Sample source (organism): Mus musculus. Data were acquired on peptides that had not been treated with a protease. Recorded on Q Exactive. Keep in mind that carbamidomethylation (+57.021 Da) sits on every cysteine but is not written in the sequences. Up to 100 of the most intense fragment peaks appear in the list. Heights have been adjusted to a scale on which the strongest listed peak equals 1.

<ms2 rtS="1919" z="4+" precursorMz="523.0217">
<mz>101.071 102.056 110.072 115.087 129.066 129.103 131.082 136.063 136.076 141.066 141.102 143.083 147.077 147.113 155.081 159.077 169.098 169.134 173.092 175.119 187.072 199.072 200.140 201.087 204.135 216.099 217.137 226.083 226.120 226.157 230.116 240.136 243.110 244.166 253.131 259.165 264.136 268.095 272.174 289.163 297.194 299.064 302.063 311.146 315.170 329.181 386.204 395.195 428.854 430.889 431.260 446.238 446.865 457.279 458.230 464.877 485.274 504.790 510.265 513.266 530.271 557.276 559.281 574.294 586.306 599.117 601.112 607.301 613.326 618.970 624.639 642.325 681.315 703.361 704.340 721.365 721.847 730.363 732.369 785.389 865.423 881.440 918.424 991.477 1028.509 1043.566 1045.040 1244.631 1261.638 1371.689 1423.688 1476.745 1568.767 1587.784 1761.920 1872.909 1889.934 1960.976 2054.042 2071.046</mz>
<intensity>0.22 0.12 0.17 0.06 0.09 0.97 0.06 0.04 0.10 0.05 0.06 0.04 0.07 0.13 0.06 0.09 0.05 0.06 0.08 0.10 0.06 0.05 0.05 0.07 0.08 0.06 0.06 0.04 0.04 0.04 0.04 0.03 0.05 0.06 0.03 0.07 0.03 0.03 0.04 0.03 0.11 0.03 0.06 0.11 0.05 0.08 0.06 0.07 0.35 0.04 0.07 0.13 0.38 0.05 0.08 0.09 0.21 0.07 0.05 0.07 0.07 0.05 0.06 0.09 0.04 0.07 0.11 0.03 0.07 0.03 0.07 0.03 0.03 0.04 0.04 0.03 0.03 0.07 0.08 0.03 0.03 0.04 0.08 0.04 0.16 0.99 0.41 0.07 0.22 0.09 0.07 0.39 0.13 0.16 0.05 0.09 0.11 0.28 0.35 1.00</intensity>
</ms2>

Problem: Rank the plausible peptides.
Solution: KAEGVQSQSKKGEGTQNQGK
Match confidence: 0.99

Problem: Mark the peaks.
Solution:
- Q immonium, 101.071
- E immonium, 102.056
- y(1)-H2O, 129.103
- y(1), 147.113
- b(2), 200.140
- y(2), 204.135
- y(3)-NH3, 315.170
- b(3), 329.181
- b(4), 386.204
- y(4), 446.238
- a(5), 457.279
- b(9)(2+), 458.230
- b(5), 485.274
- b(10)-H2O(2+), 513.266
- y(5)-NH3, 557.276
- y(5), 574.294
- b(6), 613.326
- y(14)-NH3(2+), 730.363
- y(7), 732.369
- y(9), 918.424
- y(10)-H2O, 1028.509
- b(10), 1043.566
- prec(2+), 1045.040
- y(12)-NH3, 1244.631
- y(12), 1261.638
- y(13)-H2O, 1371.689
- y(14), 1476.745
- y(15)-NH3, 1587.784
- y(18)-NH3, 1872.909
- y(18), 1889.934
- y(19), 1960.976

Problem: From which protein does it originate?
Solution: Ribosome-binding protein 1 (Rrbp1, Q99PL5), residues 702 to 721.